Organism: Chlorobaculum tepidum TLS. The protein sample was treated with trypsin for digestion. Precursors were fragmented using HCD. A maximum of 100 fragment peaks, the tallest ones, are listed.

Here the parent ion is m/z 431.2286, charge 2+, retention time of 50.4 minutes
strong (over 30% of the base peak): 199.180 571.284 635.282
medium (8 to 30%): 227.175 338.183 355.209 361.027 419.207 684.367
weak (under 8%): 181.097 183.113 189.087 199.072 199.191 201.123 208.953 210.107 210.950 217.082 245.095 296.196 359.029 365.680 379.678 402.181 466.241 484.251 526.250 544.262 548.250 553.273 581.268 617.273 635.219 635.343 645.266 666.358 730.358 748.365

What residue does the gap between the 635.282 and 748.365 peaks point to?
The step is 113.083; leucine or isoleucine (L/I) has residue mass 113.084 and matches it.

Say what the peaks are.
ion	m/z
int. LS-H2O	183.113
int. SE-CO	189.087
int. SE-H2O	199.072
a_2	199.180
int. LS	201.123
int. SE	217.082
b_2	227.175
int. PM[+15.9949]	245.095
b_3-H2O	296.196
y_3-CH4SO	355.209
y_6-H2O(2+)	365.680
y_3-NH3	402.181
y_3	419.207
y_4-CH4SO	484.251
y_4	548.250
y_5-CH4SO	571.284
y_5-H2O	617.273
y_5	635.282
y_6-CH4SO	684.367
y_6-H2O	730.358
y_6	748.365

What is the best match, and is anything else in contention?
LLSEPM[+15.9949]R 99%

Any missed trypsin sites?
No, none.